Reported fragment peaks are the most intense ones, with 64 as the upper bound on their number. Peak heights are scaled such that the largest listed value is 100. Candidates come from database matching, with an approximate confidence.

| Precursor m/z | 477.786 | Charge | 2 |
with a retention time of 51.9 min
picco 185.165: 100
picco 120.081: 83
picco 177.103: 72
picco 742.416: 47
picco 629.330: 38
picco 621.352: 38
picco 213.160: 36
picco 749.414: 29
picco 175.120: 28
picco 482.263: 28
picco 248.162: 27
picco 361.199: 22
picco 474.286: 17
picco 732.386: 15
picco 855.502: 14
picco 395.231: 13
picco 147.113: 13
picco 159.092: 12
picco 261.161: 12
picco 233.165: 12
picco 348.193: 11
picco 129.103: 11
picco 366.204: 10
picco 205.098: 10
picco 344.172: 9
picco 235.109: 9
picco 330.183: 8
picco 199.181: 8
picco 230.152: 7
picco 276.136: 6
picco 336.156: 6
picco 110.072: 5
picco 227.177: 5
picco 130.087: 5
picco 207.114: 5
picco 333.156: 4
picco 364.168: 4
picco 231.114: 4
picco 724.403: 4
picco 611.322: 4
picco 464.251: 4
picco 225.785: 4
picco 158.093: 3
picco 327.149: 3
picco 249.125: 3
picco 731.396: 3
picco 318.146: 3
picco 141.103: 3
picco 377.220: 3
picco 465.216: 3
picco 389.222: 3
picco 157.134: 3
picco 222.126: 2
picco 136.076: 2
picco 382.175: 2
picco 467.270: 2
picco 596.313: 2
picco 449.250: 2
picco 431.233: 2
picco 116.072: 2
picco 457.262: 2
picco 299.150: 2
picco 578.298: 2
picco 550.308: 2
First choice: VLLFSFTK
ID confidence: 0.99
Modified residues: none | Chemical formula: C48H75N9O11 | Calculated monoisotopic mass: 953.5586 Da | Bond coverage: 7 of 7 | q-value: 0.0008 | Measured neutral mass: 953.557 Da
Fragment matches:
y(1)	147.113
y(2)	248.162
y(3)	395.231
y(4)	482.263
y(5)	629.330
y(6)	742.416
y(7)	855.502
b(2)	213.160
y(1)-H2O	129.103
y(1)-NH3	130.087
y(2)-H2O	230.152
y(3)-H2O	377.220
y(4)-H2O	464.251
y(5)-H2O	611.322
y(6)-H2O	724.403
a(2)	185.165
int LL-CO	199.181
int FS-CO	207.114
int LL	227.177
int FT-H2O	231.114
int LF-CO	233.165
int FS	235.109
int FT	249.125
int LF	261.161
int SFT-H2O	318.146
int LFS-H2O	330.183
int SFT	336.156
int LFS	348.193
int FSF-H2O	364.168
int FSF	382.175
imm(F)	120.081

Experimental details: Source species: Triticum aestivum. Sample conditions: material: protoplasts; genotype: transient expression of TaSGT1-GFP; treatment: bait TaSGT1-GFP; time: 16 h after transfection; extract: immunoprecipitation eluate. Enzyme used for proteolysis: trypsin. Note that fragmentation was by HCD.